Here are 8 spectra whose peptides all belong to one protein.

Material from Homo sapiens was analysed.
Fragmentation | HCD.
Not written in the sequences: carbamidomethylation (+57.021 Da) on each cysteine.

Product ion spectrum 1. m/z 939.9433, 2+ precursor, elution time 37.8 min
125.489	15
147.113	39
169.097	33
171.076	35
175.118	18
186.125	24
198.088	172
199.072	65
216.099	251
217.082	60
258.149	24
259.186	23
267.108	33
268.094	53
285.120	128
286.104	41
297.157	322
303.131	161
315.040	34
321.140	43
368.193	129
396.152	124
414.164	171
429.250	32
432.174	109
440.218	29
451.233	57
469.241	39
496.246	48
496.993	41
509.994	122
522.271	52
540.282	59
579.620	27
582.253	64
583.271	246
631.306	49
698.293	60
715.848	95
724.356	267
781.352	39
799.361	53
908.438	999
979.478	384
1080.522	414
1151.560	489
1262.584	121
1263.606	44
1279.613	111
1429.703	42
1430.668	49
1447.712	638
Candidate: ESSQPAQATAPLDSGYEK
Posterior probability: 99%
Peak identities: 147.113 [y1], 169.097 [int. PA], 198.088 [int. SQ-18], 199.072 [b2-18], 216.099 [int. SQ], 217.082 [b2], 258.149 [y2-18], 285.120 [int. SSQ-18], 286.104 [b3-18], 297.157 [int. QPA], 303.131 [int. SSQ], 368.193 [int. PAQA], 414.164 [b4-18], 432.174 [b4], 469.241 [int. PAQAT], 496.246 [y4], 540.282 [int. PAQATA], 582.253 [b6-18], 583.271 [y5], 631.306 [y12-18^2], 698.293 [y6], 715.848 [y14-17^2], 724.356 [y14^2], 781.352 [b8-18], 799.361 [b8], 908.438 [y8], 979.478 [y9], 1080.522 [y10], 1151.560 [y11], 1262.584 [y12-17], 1279.613 [y12], 1429.703 [y14-18], 1430.668 [y14-17], 1447.712 [y14]

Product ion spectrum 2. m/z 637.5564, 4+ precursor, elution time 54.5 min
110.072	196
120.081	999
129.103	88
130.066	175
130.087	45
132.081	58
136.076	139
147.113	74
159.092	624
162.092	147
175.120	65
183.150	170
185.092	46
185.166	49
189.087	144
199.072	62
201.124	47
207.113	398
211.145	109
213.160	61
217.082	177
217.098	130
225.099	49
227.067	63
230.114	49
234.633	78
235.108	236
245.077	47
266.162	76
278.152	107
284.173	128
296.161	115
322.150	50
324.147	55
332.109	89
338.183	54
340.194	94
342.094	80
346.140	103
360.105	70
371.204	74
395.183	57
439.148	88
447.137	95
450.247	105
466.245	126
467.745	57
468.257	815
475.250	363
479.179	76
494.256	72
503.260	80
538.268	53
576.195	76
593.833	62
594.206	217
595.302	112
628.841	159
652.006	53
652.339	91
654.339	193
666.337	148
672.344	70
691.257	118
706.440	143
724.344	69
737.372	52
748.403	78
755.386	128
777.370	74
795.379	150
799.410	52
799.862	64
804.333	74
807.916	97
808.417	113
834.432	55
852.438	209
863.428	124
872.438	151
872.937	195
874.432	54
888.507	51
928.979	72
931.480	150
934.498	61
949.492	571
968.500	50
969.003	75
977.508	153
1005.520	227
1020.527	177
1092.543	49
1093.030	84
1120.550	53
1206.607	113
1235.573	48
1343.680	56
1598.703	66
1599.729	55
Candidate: FSEDDPLEATVHWAPPTWPSHK
Posterior probability: 99%
Peak identities: 110.072 [immonium H], 120.081 [immonium F], 129.103 [y1-18], 130.087 [y1-17], 147.113 [y1], 159.092 [immonium W], 183.150 [int. PL-28], 185.092 [int. PS], 189.087 [int. SE-28], 199.072 [int. SE-18], 201.124 [int. TV], 207.113 [a2], 211.145 [int. PL], 217.082 [int. SE], 217.098 [b2-18], 225.099 [int. SH], 227.067 [int. ED-18], 234.633 [y4^2], 235.108 [b2], 245.077 [int. ED], 266.162 [y2-18], 278.152 [int. PPT-18], 284.173 [y2], 296.161 [int. PPT], 322.150 [int. PSH], 324.147 [int. HW], 332.109 [int. SED], 338.183 [int. TVH], 342.094 [int. EDD-18], 346.140 [b3-18], 360.105 [int. EDD], 371.204 [y3], 395.183 [int. HWA], 447.137 [int. SEDD], 450.247 [y4-18], 466.245 [y8-18^2], 468.257 [y4], 475.250 [y8^2], 479.179 [b4], 494.256 [int. VHWA], 576.195 [b5-18], 594.206 [b5], 652.006 [y17^3], 652.339 [y17^3+i], 654.339 [y5], 672.344 [y11^2], 691.257 [b6], 737.372 [y6-18], 755.386 [y6], 799.862 [b14^2], 807.916 [y14^2], 808.417 [y14^2+i], 834.432 [y7-18], 852.438 [y7], 863.428 [y15-18^2], 872.438 [y15^2], 872.937 [y15^2+i], 928.979 [y16^2], 931.480 [y8-18], 949.492 [y8], 968.500 [y17-18^2], 969.003 [y17-18^2+i], 977.508 [y17^2], 1020.527 [y9], 1092.543 [y19^2], 1206.607 [y10], 1343.680 [y11], 1598.703 [b14]

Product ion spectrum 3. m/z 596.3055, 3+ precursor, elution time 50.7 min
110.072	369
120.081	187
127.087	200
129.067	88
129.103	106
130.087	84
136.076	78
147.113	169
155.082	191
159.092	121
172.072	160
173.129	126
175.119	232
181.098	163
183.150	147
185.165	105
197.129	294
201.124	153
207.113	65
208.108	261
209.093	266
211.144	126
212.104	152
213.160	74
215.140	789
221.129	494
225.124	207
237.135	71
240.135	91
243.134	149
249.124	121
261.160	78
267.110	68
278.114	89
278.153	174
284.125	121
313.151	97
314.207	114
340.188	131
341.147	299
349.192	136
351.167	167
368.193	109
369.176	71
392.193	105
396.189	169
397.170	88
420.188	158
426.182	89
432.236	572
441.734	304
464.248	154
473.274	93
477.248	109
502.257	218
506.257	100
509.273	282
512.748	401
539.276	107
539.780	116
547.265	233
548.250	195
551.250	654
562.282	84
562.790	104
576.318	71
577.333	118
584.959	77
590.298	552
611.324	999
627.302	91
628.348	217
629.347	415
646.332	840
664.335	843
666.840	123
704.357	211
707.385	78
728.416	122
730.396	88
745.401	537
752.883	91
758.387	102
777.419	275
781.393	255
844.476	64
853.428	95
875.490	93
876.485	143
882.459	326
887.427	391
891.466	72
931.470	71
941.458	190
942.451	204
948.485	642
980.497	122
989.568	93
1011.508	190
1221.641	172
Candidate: QPGPGEPLEHVVDWAR
Posterior probability: 90%
Peak identities: 110.072 [immonium H], 159.092 [immonium W], 175.119 [y1], 208.108 [b2-18], 209.093 [b2-17], 212.104 [int. GPG], 284.125 [int. PGE], 340.188 [int. EPL], 341.147 [int. GPGE], 420.188 [b5-17], 432.236 [y3], 441.734 [y7^2], 477.248 [int. PLEH], 502.257 [y13^3], 506.257 [y8^2], 512.748 [b10-18^2], 547.265 [y4], 548.250 [b6-18], 562.282 [b11-18^2], 576.318 [int. PLEHV], 590.298 [prec-18^3], 611.324 [y10^2], 646.332 [y5], 666.840 [y11-18^2], 704.357 [y12^2], 745.401 [y6], 752.883 [y13^2], 758.387 [b8-18], 781.393 [y14^2], 882.459 [y7], 887.427 [b9-18], 1011.508 [y8], 1221.641 [y10]

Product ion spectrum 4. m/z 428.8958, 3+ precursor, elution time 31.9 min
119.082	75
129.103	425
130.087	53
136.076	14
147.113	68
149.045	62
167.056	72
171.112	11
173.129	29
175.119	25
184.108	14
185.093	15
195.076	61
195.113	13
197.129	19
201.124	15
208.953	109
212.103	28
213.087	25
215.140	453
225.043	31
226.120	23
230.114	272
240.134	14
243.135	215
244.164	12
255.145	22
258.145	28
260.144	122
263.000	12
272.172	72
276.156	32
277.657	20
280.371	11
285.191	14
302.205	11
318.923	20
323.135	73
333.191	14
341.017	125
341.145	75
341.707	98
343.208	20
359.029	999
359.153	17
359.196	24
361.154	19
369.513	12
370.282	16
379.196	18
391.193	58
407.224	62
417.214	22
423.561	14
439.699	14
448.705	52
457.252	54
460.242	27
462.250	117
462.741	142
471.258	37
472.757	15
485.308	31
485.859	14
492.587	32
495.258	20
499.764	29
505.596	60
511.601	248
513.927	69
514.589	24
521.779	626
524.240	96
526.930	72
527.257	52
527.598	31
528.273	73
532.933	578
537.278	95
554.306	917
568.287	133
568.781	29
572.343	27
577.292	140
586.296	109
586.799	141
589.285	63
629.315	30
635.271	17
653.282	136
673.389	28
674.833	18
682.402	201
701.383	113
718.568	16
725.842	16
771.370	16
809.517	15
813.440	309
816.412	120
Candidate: LETQMKPNAPR
Posterior probability: 99%
Peak identities: 175.119 [y1], 215.140 [a2], 243.135 [b2], 255.145 [y2-17], 272.172 [y2], 277.657 [y5^2], 333.191 [y6-17^2], 341.707 [y6^2], 343.208 [y3], 361.154 [int. TQM], 407.224 [y7^2], 457.252 [y4], 471.258 [y8^2], 521.779 [y9^2], 537.278 [y5-17], 554.306 [y5], 577.292 [y10-18^2], 586.296 [y10^2], 586.799 [y10^2+i], 682.402 [y6], 813.440 [y7]

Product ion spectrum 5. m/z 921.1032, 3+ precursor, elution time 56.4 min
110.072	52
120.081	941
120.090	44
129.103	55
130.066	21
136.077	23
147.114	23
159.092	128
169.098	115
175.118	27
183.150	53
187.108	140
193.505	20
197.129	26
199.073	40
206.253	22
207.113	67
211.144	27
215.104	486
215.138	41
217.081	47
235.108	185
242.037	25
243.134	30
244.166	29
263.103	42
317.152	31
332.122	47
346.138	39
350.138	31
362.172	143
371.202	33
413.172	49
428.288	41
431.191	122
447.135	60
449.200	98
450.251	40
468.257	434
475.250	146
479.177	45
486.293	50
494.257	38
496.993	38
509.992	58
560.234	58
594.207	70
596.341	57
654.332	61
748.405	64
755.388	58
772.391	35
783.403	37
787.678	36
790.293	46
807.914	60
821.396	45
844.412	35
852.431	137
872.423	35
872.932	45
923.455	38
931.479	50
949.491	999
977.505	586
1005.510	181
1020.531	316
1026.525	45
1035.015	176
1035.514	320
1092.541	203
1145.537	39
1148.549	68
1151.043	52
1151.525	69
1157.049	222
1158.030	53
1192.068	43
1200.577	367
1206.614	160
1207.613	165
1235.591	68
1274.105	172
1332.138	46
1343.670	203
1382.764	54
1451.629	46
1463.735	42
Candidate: VDFSEDDPLEATVHWAPPTWPSHK
Posterior probability: 99%
Peak identities: 110.072 [immonium H], 120.081 [immonium F], 129.103 [y1-18], 147.114 [y1], 159.092 [immonium W], 169.098 [int. AP], 183.150 [int. PL-28], 187.108 [a2], 199.073 [int. SE-18], 207.113 [int. FS-28], 211.144 [int. PL], 215.104 [b2], 215.138 [int. LE-28], 217.081 [int. SE], 235.108 [int. FS], 243.134 [int. LE], 263.103 [int. DF], 350.138 [int. DFS], 362.172 [b3], 371.202 [y3], 431.191 [b4-18], 447.135 [int. SEDD], 449.200 [b4], 450.251 [y4-18], 468.257 [y4], 475.250 [y8^2], 479.177 [int. DFSE], 560.234 [b5-18], 654.332 [y5], 755.388 [y6], 772.391 [y13^2], 790.293 [b7-18], 807.914 [y14^2], 852.431 [y7], 872.423 [y15^2], 872.932 [y15^2+i], 931.479 [y8-18], 949.491 [y8], 977.505 [y17^2], 1020.531 [y9], 1035.015 [y18^2], 1035.514 [y18^2+i], 1092.541 [y19^2], 1148.549 [y20-17^2], 1157.049 [y20^2], 1192.068 [y21-17^2], 1200.577 [y21^2], 1206.614 [y10], 1207.613 [y10+i], 1274.105 [y22^2], 1343.670 [y11]

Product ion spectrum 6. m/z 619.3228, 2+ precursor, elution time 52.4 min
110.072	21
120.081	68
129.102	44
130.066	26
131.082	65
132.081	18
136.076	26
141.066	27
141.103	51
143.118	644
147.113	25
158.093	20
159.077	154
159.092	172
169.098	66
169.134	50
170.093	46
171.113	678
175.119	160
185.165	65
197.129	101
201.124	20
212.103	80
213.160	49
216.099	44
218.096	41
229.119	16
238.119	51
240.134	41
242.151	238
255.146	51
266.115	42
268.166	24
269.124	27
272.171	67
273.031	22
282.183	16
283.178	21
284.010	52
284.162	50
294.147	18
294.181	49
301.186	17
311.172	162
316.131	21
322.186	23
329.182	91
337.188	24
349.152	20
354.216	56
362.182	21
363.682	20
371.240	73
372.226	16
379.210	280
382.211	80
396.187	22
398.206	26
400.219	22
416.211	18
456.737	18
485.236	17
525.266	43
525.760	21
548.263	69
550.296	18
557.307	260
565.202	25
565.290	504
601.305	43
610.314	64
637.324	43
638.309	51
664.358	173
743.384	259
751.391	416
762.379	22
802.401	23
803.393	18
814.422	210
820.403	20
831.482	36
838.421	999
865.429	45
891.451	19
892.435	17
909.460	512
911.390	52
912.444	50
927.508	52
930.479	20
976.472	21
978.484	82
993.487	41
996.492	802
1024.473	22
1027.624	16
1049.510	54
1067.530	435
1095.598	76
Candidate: GLASASSVWGFR
Posterior probability: 99%
Peak identities: 120.081 [immonium F], 131.082 [int. AS-28], 141.066 [int. AS-18], 143.118 [a2], 158.093 [y1-17], 159.077 [int. AS], 159.092 [immonium W], 171.113 [b2], 175.119 [y1], 242.151 [b3], 301.186 [a4], 311.172 [b4-18], 322.186 [y2], 329.182 [b4], 362.182 [y3-17], 372.226 [a5], 379.210 [y3], 382.211 [b5-18], 400.219 [b5], 525.266 [y10-18^2], 525.760 [y10-17^2], 548.263 [y4-17], 565.290 [y4], 610.314 [prec-18^2], 664.358 [y5], 751.391 [y6], 838.421 [y7], 891.451 [y8-18], 892.435 [y8-17], 909.460 [y8], 978.484 [y9-18], 996.492 [y9], 1049.510 [y10-18], 1067.530 [y10]

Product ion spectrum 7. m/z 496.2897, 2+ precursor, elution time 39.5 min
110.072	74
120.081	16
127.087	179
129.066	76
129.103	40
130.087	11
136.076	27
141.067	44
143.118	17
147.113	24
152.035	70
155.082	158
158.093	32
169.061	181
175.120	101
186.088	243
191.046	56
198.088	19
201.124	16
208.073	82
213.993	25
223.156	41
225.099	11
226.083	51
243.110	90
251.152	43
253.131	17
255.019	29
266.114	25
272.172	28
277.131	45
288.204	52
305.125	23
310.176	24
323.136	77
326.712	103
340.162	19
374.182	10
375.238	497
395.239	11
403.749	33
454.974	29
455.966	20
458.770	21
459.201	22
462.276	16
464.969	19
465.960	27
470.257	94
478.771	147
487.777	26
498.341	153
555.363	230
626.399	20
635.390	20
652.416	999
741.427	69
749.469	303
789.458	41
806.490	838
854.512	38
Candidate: GQGPPGPILR
Posterior probability: 99%
Peak identities: 127.087 [int. GP-28], 155.082 [int. GP], 158.093 [a2], 169.061 [b2-17], 175.120 [y1], 186.088 [b2], 225.099 [b3-18], 226.083 [b3-17], 243.110 [b3], 288.204 [y2], 323.136 [b4-17], 326.712 [y6^2], 340.162 [b4], 375.238 [y7^2], 395.239 [y8-17^2], 403.749 [y8^2], 462.276 [int. PPGPI], 487.777 [prec-17^2], 498.341 [y4], 555.363 [y5], 635.390 [y6-17], 652.416 [y6], 749.469 [y7], 789.458 [y8-17], 806.490 [y8]

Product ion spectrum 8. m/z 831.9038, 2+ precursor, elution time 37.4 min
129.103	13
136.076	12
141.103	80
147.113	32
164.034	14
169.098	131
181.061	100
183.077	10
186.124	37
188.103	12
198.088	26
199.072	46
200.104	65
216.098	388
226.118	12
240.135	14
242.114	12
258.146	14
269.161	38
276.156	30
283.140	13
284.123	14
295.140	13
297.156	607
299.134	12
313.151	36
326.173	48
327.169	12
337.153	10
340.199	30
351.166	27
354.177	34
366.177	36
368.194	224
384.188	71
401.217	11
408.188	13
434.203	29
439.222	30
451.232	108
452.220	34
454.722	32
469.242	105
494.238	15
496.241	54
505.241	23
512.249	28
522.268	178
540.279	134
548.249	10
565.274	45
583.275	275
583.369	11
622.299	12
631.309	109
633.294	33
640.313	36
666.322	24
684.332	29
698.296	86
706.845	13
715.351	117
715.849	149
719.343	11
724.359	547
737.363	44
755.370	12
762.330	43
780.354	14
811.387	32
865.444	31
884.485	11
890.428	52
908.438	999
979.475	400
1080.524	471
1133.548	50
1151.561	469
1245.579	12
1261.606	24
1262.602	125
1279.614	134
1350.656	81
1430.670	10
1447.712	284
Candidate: SQPAQATAPLDSGYEK
Posterior probability: 99%
Peak identities: 129.103 [y1-18], 136.076 [immonium Y], 141.103 [int. PA-28], 147.113 [y1], 169.098 [int. PA], 188.103 [a2], 198.088 [b2-18], 199.072 [b2-17], 200.104 [int. AQ], 216.098 [b2], 226.118 [int. QP], 258.146 [y2-18], 276.156 [y2], 295.140 [b3-18], 297.156 [int. QPA], 313.151 [b3], 326.173 [int. PLD], 366.177 [b4-18], 368.194 [int. PAQA], 384.188 [b4], 439.222 [y3], 454.722 [y8^2], 469.242 [int. PAQAT], 494.238 [b5-18], 496.241 [y4], 512.249 [b5], 540.279 [int. PAQATA], 565.274 [b6-18], 631.309 [y12-18^2], 633.294 [int. PLDSGY], 640.313 [y12^2], 666.322 [b7-18], 684.332 [b7], 698.296 [y6], 715.351 [y14-18^2], 715.849 [y14-17^2], 724.359 [y14^2], 737.363 [b8-18], 755.370 [b8], 811.387 [y7], 890.428 [y8-18], 908.438 [y8], 979.475 [y9], 1133.548 [y11-18], 1151.561 [y11], 1261.606 [y12-18], 1262.602 [y12-17], 1279.614 [y12], 1350.656 [y13], 1447.712 [y14]

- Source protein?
  Interleukin-27 receptor subunit alpha (IL27RA, Q6UWB1).

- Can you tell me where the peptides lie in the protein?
  LETQMKPNAPR (122-132), VDFSEDDPLEATVHWAPPTWPSHK (137-160), FSEDDPLEATVHWAPPTWPSHK (139-160), QPGPGEPLEHVVDWAR (342-357), GLASASSVWGFR (400-411), GQGPPGPILR (496-505), ESSQPAQATAPLDSGYEK (598-615), SQPAQATAPLDSGYEK (600-615).

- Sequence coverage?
  Coverage = 91/636 residues = 14%.